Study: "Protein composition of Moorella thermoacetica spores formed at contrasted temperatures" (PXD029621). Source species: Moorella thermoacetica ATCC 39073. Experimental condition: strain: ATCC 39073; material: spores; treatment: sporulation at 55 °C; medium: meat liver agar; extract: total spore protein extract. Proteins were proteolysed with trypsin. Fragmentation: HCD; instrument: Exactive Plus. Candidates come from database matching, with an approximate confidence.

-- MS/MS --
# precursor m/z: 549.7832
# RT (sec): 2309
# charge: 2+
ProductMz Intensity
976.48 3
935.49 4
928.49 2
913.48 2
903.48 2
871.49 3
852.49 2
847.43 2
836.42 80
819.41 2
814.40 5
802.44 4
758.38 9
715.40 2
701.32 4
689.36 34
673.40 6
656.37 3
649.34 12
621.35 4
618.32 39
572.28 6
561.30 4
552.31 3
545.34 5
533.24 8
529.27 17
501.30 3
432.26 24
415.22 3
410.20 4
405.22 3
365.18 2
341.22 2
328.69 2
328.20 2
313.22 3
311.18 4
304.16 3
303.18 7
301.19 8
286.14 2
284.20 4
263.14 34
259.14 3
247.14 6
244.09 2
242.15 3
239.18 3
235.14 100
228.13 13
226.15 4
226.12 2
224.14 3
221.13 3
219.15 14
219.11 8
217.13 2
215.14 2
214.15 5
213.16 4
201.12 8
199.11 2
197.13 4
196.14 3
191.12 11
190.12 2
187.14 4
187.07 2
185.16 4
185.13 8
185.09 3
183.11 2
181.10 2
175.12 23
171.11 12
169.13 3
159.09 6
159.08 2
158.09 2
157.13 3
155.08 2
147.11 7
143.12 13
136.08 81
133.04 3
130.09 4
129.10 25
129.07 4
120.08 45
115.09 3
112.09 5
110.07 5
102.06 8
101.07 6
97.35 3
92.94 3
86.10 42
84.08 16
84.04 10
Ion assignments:
- y1 +R, 175.12
- y4 +GVT, 432.26
- y5 +E, 561.30
- y6 +G, 618.32
- y7 +A, 689.36
- y8 +F, 836.42
- y9 +V, 935.49
- b2 +YV, 263.14
- b3 +F, 410.20
- y1-17, 158.09
- y2-17, 259.14
- a2, 235.14
- internal AG-28, 101.07
- internal AG, 129.07
- internal GE-28, 159.08
- internal VT-18, 183.11
- internal GE, 187.07
- internal FA-28, 191.12
- internal VT, 201.12
- internal FA, 219.11
- internal VF-28, 219.15
- internal GEG, 244.09
- internal VF, 247.14
- internal EGV, 286.14
- immonium E-18, 84.04
- immonium E, 102.06
- immonium R-17, 112.09
- immonium F, 120.08
- immonium Y, 136.08
Sequence: YVFAGEGVTR - 99%
Chemical formula: C50H75N13O15 | Monoisotopic mass: 1097.5506 Da | Intensity explained: 60% | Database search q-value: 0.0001 | Neutral mass: 1097.552 Da